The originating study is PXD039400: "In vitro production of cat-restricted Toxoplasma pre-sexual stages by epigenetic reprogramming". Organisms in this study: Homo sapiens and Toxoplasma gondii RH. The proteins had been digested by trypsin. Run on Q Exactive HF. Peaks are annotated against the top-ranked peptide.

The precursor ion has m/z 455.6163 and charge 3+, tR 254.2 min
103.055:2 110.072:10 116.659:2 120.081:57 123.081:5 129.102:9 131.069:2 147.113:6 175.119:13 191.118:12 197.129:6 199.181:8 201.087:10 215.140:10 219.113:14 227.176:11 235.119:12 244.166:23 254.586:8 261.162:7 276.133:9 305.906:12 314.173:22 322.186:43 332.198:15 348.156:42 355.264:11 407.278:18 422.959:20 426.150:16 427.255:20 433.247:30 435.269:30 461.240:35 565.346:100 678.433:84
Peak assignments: y1 at 147.11, y2 at 244.17, y3^2 at 191.12, y5 at 565.35, y6 at 678.43, b2 at 219.11, b3 at 348.16, b4 at 461.24, y1-H2O at 129.10, a4 at 433.25, internal IL-CO at 199.18, internal AE at 201.09, internal IL at 227.18, internal HP at 235.12, internal AEI at 314.17, internal ALH at 322.19, internal AEIL at 427.26, internal LALH at 435.27, immonium H at 110.07, immonium F at 120.08
Proposed peptide: FAEILLLALHPK
ID confidence: very strong
Molecular formula: C67H109N15O15 | Monoisotopic mass: 1363.8228 Da | Precursor error: +3.2 ppm | Matched intensity: 79% | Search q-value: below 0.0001